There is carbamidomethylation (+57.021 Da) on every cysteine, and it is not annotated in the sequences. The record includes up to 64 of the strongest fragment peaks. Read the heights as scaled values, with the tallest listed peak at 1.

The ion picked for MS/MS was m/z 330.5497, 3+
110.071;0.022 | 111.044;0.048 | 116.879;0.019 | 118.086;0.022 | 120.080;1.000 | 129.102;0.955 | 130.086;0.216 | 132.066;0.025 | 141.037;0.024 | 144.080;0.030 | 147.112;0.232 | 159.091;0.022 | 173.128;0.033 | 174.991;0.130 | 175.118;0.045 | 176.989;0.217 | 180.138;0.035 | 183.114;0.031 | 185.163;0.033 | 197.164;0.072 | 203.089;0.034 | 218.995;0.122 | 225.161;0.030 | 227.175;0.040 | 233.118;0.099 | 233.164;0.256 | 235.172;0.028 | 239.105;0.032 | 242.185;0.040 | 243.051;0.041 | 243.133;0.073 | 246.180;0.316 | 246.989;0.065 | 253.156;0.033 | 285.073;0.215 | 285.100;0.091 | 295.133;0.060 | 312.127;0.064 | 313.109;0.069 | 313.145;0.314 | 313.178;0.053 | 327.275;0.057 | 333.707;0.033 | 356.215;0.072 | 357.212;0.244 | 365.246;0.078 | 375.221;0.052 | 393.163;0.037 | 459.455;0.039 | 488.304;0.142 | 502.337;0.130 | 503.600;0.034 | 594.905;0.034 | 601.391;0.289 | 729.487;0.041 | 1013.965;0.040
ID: FIKIIEVK
Confidence: 99%
Could also be: none close
Chemical formula: C49H84N10O11
Theoretical neutral mass: 988.6321 Da
Mass error: -4.9 ppm
Backbone bonds with an ion: 6 of 7
From protein: Lon protease homolog, mitochondrial (LONP1, P36776)
Position in protein: 138-145
Organism: Homo sapiens
Residues whose order the peaks leave open: F1-I2
Peaks accounted for: 120.080 = imm(F) | 129.102 = y1-H2O | 130.086 = y1-NH3 | 147.112 = y1 | 227.175 = internal II | 233.164 = a2 | 242.185 = internal IK | 243.133 = internal IE | 246.180 = y2 | 356.215 = internal IIE | 357.212 = y3-H2O | 365.246 = y6 2+ | 375.221 = y3 | 488.304 = y4 | 502.337 = b4 | 601.391 = y5 | 729.487 = y6

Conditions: The origin of the sample is Homo sapiens. Protease for the digest: trypsin. Fragmentation | HCD.